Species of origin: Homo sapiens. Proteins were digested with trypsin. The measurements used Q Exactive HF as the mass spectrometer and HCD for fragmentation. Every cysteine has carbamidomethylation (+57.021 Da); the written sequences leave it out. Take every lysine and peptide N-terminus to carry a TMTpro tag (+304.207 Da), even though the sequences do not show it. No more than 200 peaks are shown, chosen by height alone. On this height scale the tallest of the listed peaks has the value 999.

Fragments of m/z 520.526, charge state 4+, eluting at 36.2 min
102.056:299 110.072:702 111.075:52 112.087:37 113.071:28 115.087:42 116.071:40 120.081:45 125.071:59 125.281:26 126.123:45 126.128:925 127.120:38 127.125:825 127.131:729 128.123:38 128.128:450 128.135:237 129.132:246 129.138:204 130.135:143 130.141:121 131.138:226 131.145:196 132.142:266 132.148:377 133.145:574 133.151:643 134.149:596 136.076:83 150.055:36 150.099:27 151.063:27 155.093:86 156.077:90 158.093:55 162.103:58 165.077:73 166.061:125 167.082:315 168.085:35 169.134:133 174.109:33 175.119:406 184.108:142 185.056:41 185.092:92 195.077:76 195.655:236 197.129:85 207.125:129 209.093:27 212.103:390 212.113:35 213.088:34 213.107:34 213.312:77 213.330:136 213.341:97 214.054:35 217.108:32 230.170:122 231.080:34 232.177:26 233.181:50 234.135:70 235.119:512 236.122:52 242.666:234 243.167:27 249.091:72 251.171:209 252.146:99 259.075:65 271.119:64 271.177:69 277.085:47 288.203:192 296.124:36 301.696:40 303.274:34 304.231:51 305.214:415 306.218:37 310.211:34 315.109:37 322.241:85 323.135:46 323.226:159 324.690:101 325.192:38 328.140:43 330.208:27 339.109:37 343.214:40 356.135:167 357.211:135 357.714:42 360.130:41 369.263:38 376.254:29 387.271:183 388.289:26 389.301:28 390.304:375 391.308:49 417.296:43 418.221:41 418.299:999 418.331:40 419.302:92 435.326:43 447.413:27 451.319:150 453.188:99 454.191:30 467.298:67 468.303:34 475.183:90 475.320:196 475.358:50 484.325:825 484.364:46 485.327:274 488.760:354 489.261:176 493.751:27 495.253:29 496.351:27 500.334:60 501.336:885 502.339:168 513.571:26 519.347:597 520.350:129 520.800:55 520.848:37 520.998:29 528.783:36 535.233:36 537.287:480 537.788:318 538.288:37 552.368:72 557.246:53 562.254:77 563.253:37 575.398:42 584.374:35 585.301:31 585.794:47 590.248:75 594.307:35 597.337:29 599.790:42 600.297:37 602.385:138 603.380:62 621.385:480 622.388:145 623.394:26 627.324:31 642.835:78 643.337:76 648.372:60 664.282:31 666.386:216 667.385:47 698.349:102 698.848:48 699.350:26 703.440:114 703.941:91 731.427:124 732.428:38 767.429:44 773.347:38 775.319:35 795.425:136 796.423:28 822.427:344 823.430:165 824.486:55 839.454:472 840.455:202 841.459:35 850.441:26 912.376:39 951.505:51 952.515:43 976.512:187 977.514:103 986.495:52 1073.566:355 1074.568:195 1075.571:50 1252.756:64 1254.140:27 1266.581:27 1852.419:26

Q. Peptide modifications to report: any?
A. Yes, report oxidation on M3 and dioxidation on W9.

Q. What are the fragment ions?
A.
175.119	y1
288.203	y2
387.271	y3
484.325	y4
242.666	y4++
621.385	y5
839.454	y6
976.512	y7
488.760	y7++
1073.566	y8
537.287	y8++
594.307	y9++
642.835	y10++
418.299	b1
666.386	b3
795.425	b4
158.093	y1-NH3
271.177	y2-NH3
369.263	y3-H2O
467.298	y4-NH3
822.427	y6-NH3
585.794	y9-NH3++
698.349	y11-H2O++
501.336	b2-H2O
602.385	b3-CH4SO
648.372	b3-H2O
731.427	b4-CH4SO
390.304	a1
767.429	a4
169.134	int(PV-CO)
184.108	int(PN-CO)
197.129	int(PV)
207.125	int(PH-CO)
212.103	int(PN)
231.080	int(TM[+15.9949]-H2O)
235.119	int(PH)
249.091	int(TM[+15.9949])
259.075	int(M[+15.9949]E-H2O)
277.085	int(M[+15.9949]E)
310.211	int(PVL)
328.140	int(HW[+31.9898]-CO)
356.135	int(HW[+31.9898])
453.188	int(PHW[+31.9898])
475.183	int(TM[+15.9949]EP)
590.248	int(PHW[+31.9898]H)
664.282	int(PNPHW[+31.9898])
102.056	imm. E
110.072	imm. H
112.087	imm. R-NH3
305.214	tag ion
126.123	tag reporter
126.128	tag reporter
127.120	tag reporter
127.125	tag reporter
127.131	tag reporter
128.123	tag reporter
128.128	tag reporter
128.135	tag reporter
129.132	tag reporter
129.138	tag reporter
130.135	tag reporter
130.141	tag reporter
131.138	tag reporter
131.145	tag reporter
132.142	tag reporter
132.148	tag reporter
133.145	tag reporter
133.151	tag reporter
134.149	tag reporter
111.075	imm. H isotope
213.107	int(PN) isotope
236.122	int(PH) isotope
243.167	y4++ isotope
306.218	tag ion isotope
391.308	a1 isotope
419.302	b1 isotope
454.191	int(PHW[+31.9898]) isotope
468.303	y4-NH3 isotope
485.327	y4 isotope
489.261	y7++ isotope
502.339	b2-H2O isotope
537.788	y8++ isotope
538.288	y8++ 2nd isotope
622.388	y5 isotope
623.394	y5 2nd isotope
643.337	y10++ isotope
667.385	b3 isotope
698.848	y11-H2O++ isotope
699.350	y11-H2O++ 2nd isotope
732.428	b4-CH4SO isotope
796.423	b4 isotope
823.430	y6-NH3 isotope
840.455	y6 isotope
841.459	y6 2nd isotope
977.514	y7 isotope
1074.568	y8 isotope
1075.571	y8 2nd isotope

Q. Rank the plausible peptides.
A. {"ITM[+15.9949]EPNPHW[+31.9898]HPVLR": "90%"}

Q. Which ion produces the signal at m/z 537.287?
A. What appears at m/z 537.287 is y8++, namely the last 8 residues (PHWHPVLR), charge 2+.

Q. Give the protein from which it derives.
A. Alpha-ketoglutarate-dependent dioxygenase alkB homolog 3 (ALKBH3, Q96Q83), residues 146 to 159.

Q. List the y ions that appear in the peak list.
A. y1, y2, y3, y4, y5, y6, y7, y8, y9 and y10.